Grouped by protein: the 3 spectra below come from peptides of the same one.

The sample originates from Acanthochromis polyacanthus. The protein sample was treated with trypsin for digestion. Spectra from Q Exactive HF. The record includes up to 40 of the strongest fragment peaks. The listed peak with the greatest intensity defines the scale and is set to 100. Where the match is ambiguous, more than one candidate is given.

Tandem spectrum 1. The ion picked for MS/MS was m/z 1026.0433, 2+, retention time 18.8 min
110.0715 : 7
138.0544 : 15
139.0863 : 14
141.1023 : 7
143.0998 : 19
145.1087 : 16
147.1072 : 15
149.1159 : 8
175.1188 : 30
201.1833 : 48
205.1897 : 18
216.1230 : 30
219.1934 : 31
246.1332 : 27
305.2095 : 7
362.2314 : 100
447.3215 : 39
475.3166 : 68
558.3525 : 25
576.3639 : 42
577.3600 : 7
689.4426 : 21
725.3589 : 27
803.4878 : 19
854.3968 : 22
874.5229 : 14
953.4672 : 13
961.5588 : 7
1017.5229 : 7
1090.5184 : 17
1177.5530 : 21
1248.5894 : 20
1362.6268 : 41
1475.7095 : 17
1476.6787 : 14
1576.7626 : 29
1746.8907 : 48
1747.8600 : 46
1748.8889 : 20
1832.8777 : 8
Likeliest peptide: (itraq8)-GITINASHVEYTTANR
Assignment confidence: almost certain
Other candidates: none close
Peak identities:
ion	m/z
y1	175.1188
y6	725.3589
y7	854.3968
y8	953.4672
y9	1090.5184
y10	1177.5530
y11	1248.5894
y12	1362.6268
y13	1475.7095
y14	1576.7626
b1	362.2314
b2	475.3166
b3	576.3639
b4	689.4426
b5	803.4878
b6	874.5229
b7	961.5588
b3-H2O	558.3525
a2	447.3215
prec-NH3++	1017.5229
imm(H)	110.0715
whole tag	305.2095

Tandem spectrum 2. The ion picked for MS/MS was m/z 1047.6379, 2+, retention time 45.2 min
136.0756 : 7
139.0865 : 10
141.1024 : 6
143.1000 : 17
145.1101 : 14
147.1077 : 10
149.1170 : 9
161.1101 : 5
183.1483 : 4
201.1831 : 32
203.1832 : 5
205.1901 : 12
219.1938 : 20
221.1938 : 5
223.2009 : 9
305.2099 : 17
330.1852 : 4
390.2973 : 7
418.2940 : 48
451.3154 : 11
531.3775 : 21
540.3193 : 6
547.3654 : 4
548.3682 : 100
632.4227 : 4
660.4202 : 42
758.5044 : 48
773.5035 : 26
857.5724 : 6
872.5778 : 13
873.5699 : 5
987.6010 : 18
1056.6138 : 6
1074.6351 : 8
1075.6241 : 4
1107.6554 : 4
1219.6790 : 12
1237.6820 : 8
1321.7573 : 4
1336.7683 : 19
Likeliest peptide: (itraq8)-LLEIVDSYVPLPK(itraq8)
Assignment confidence: almost certain
Other candidates: none close
Peak identities:
ion	m/z
y1	451.3154
y2	548.3682
y4	758.5044
y5	857.5724
y7	1107.6554
y9	1321.7573
b1	418.2940
b2	531.3775
b3	660.4202
b4	773.5035
b5	872.5778
b6	987.6010
b7	1074.6351
b8	1237.6820
b9	1336.7683
b7-H2O	1056.6138
b8-H2O	1219.6790
a1	390.2973
a3	632.4227
imm(Y)	136.0756
whole tag	305.2099

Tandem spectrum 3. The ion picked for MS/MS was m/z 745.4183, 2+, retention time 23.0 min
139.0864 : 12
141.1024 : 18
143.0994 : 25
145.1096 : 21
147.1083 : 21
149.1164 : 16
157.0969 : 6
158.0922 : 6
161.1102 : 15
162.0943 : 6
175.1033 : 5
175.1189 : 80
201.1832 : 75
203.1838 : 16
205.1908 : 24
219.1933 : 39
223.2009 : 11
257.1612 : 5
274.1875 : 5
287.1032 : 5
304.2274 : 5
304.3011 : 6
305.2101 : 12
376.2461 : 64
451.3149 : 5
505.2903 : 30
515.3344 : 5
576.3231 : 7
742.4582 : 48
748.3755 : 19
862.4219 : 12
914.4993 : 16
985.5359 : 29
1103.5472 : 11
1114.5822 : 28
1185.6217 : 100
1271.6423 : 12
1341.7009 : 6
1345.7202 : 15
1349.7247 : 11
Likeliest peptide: (itraq8)-AEAGDNLGALVR
Assignment confidence: almost certain
Other candidates: none close
Peak identities:
ion	m/z
y1	175.1189
y2	274.1875
y5	515.3344
y7	742.4582
y9	914.4993
y10	985.5359
y11	1114.5822
b1	376.2461
b2	505.2903
b3	576.3231
b5	748.3755
b6	862.4219
b9	1103.5472
y1-NH3	158.0922
y2-NH3	257.1612
whole tag	305.2101

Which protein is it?
Elongation factor Tu (A0A3Q1FWW2).

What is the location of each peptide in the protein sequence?
GITINASHVEYTTANR (100-115), LLEIVDSYVPLPK (234-246), AEAGDNLGALVR (311-322).

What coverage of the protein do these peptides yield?
9% coverage, from 41 of 446 residues.